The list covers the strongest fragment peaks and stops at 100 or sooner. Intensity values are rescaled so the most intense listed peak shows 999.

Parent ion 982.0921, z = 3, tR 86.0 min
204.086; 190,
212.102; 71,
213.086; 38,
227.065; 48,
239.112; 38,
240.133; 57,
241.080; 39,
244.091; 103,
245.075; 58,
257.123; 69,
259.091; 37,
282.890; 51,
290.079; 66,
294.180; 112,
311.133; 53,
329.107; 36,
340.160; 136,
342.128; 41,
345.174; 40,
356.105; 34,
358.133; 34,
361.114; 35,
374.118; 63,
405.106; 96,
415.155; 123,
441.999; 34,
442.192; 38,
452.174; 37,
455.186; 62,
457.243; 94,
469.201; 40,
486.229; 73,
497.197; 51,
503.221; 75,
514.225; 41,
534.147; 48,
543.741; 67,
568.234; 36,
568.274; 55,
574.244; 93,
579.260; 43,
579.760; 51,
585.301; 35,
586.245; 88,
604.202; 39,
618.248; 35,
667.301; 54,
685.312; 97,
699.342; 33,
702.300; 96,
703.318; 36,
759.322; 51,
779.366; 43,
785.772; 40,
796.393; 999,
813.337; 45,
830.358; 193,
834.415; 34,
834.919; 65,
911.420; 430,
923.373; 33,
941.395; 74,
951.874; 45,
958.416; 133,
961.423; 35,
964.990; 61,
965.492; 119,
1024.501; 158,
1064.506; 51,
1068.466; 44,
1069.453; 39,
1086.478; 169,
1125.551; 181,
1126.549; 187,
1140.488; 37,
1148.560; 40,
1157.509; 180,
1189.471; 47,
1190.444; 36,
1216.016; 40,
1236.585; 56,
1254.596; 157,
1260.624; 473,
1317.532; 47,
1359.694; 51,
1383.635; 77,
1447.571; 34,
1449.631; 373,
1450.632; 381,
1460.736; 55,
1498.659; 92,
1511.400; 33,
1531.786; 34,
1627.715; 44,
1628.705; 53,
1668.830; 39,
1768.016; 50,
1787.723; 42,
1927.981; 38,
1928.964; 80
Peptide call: KESNDQGAQQAC(+57.02)EDEETLDPNQYFK, 99%
Modifications: carbamidomethylation on C12 | Theoretical neutral mass: 2943.2465 Da | Mass error: +2.7 ppm | Explained intensity: 63% | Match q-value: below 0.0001 | Protein's organism: Sparus aurata | Observed mass: 2943.254 Da | Order taken from the database: K1-S3, N4-D5, F24-K25
Fragment assignments:
  294.180 y2
  457.243 y3
  585.301 y4
  699.342 y5
  796.393 y6
  911.420 y7
  1024.501 y8
  1125.551 y9
  1254.596 y10
  1383.635 y11
  1498.659 y12
  1627.715 y13
  1787.723 y14
  345.174 b3
  574.244 b5
  702.300 b6
  759.322 b7
  830.358 b8
  958.416 b9
  1086.478 b10
  543.741 b10++
  1157.509 b11
  579.260 b11++
  1317.532 b12
  568.274 y4-NH3
  779.366 y6-NH3
  1236.585 y10-H2O
  240.133 b2-H2O
  442.192 b4-NH3
  813.337 b8-NH3
  941.395 b9-NH3
  1068.466 b10-H2O
  1069.453 b10-NH3
  1140.488 b11-NH3
  951.874 b17-H2O++
  212.102 internal PN
  213.086 internal DP
  227.065 internal ED-H2O
  241.080 internal EE-H2O
  244.091 internal DQ
  245.075 internal ED
  257.123 internal QQ
  259.091 internal EE
  290.079 internal C(+57.02)E
  340.160 internal PNQ
  356.105 internal EDE-H2O
  358.133 internal NDQ
  361.114 internal AC(+57.02)E
  374.118 internal EDE
  405.106 internal C(+57.02)ED
  415.155 internal NDQG
  455.186 internal DPNQ
  503.221 internal PNQY
  534.147 internal C(+57.02)EDE
  579.760 b11++ isotope
  1126.549 y9 isotope
  1628.705 y13 isotope
Probably co-isolated: GDSTAATVPVSASLDDSELK, charge 2, m/z 981.98; its peaks: b8 703.318, y10 1064.506, y12 1260.624, y13 1359.694, y14 1460.736

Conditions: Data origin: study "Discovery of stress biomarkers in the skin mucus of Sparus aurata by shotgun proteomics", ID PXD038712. Biological source: Sparus aurata. Experimental condition: material: skin mucus; treatment: hypoxia. Enzyme: trypsin. Note that the instrument was Q Exactive.